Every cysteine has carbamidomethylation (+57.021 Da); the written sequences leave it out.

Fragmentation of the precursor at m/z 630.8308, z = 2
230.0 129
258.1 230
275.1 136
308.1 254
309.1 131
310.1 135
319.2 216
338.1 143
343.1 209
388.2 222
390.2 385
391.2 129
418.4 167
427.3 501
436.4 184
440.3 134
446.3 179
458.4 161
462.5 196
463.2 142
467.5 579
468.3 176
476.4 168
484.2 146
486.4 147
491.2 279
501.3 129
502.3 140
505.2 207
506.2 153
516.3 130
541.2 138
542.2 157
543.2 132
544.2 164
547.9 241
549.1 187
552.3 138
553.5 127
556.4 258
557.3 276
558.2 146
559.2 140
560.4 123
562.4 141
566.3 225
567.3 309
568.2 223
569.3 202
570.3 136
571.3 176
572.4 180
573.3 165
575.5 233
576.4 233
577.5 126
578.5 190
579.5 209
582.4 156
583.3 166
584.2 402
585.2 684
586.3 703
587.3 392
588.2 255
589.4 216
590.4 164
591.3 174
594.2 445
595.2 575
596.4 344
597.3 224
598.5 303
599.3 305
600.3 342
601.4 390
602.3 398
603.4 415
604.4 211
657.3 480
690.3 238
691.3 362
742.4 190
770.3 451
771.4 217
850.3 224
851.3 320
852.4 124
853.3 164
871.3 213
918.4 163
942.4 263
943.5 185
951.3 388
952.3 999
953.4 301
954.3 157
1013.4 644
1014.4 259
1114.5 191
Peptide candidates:
1. RADNEAITAATK (confident, 99%)
Mods: none
Elemental formula: C51H89N17O20
Share of listed intensity explained: 21%
Bonds covered: 8 of 11
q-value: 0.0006
From protein: Citrate synthase (TCDM_02367, V5BWC7)
Position in protein: 140-151
Taxon: Trypanosoma cruzi
Neutral mass: 1259.647 Da
Fragment annotation:
| m/z | ion |
|---|---|
| 319.2 | y3 |
| 338.1 | y7²⁺ |
| 343.1 | b3 |
| 390.2 | y4 |
| 391.2 | y4 M+1 |
| 491.2 | y5 |
| 586.3 | b5 |
| 657.3 | b6 |
| 770.3 | b7 |
| 771.4 | b7 M+1 |
| 871.3 | b8 |
| 918.4 | y9 |
| 942.4 | b9 |
| 943.5 | b9 M+1 |
| 1013.4 | b10 |
| 1014.4 | b10 M+1 |
| 1114.5 | b11 |

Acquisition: Organism: Trypanosoma cruzi Dm28c. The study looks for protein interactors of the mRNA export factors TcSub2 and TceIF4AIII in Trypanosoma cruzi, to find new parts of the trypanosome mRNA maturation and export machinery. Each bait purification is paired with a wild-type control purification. The sample: strain: Dm28c; treatment: pull-down bait TcSub2. The protease here was trypsin. Instrument used: LTQ Orbitrap XL ETD. MS2 resolution: low (0.5 m/z tolerance).